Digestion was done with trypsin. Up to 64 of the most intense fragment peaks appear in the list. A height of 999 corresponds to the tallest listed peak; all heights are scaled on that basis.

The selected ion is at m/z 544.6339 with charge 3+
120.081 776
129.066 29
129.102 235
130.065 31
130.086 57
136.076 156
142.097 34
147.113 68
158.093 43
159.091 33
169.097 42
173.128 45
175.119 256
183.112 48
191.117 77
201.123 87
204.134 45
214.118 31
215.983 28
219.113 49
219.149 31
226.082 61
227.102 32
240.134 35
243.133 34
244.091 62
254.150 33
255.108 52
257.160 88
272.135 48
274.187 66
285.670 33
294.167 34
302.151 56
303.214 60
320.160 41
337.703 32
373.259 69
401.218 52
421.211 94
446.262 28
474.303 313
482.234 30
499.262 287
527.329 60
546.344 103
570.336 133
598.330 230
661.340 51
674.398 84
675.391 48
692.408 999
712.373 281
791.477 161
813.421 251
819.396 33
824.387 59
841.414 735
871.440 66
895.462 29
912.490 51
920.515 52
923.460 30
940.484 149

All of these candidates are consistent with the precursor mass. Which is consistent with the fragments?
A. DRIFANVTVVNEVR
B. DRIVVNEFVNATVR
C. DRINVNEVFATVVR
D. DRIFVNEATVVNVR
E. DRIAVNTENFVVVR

(C)
Count of matched b and y ions: 3 for A, 3 for B, 14 for C, 3 for D and 4 for E.

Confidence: high, 99%
Identified fragments:
imm F: 120.081
y1-NH3: 158.093
int(TV-CO): 173.128
y1: 175.119
int(TV-H2O): 183.112
int(FA-CO): 191.117
int(TV): 201.123
int(NV): 214.118
int(FA): 219.113
int(NE-H2O): 226.082
int(NE): 244.091
b2-NH3: 255.108
y2-NH3: 257.160
b2: 272.135
y2: 274.187
int(FAT-H2O): 302.151
int(FAT): 320.160
y6-H2O(2+): 337.703
y3: 373.259
b7(2+): 421.211
y4: 474.303
b4-NH3: 482.234
b4: 499.262
y5-H2O: 527.329
a5: 570.336
b5: 598.330
y6-H2O: 674.398
y6: 692.408
b6: 712.373
y7: 791.477
a7: 813.421
b7-NH3: 824.387
b7: 841.414
a8: 912.490
y8: 920.515
b8-NH3: 923.460
b8: 940.484